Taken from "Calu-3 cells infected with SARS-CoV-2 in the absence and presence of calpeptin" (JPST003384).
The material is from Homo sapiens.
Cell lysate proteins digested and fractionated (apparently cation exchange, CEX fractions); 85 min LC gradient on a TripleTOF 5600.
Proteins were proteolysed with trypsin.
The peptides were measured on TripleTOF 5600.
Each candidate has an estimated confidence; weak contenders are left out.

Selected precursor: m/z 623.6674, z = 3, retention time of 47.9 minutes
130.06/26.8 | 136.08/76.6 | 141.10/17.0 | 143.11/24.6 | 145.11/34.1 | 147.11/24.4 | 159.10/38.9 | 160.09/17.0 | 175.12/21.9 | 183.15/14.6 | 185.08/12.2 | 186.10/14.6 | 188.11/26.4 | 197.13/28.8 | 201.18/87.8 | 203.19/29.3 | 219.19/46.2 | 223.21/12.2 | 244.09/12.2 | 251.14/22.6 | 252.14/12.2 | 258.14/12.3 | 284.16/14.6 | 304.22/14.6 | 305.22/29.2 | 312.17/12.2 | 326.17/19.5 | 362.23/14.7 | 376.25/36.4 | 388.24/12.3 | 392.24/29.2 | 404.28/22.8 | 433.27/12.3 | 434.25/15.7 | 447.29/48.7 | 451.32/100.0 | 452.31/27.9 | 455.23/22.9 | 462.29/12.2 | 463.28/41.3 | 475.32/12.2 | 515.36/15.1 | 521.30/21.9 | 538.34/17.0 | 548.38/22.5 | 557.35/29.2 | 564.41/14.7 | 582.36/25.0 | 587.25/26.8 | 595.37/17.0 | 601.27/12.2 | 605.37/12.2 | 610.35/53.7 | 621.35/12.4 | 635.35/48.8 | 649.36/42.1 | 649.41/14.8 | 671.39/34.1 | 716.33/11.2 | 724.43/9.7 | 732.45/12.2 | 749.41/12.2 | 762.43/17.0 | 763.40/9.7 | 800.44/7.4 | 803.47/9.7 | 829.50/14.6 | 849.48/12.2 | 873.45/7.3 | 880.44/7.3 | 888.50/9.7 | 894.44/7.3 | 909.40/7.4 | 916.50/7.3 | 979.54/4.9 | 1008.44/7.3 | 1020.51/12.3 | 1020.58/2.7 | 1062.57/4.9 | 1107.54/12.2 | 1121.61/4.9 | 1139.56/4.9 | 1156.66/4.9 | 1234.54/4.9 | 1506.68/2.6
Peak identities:
175.12 → y1
557.35 → y5
671.39 → y6
800.44 → y7
1020.51 → y9
1107.54 → y10
392.24 → b1
463.28 → b2
649.36 → b3
762.43 → b4
849.48 → b5
888.50 → b6-18
136.08 → imm(Y)
Putative peptide: [+304.2054]-SAWLSGYENPVVSR
How sure: 0.99
Calculated mass: 1867.9735 Da
Precursor mass error: +3.7 ppm
Share of listed intensity explained: 20%
Backbone bonds with an ion: 9 of 13
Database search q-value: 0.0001
Protein: Prolyl 4-hydroxylase subunit alpha-1 (P4HA1, P13674)
Location: 383-396
Protein's organism: Homo sapiens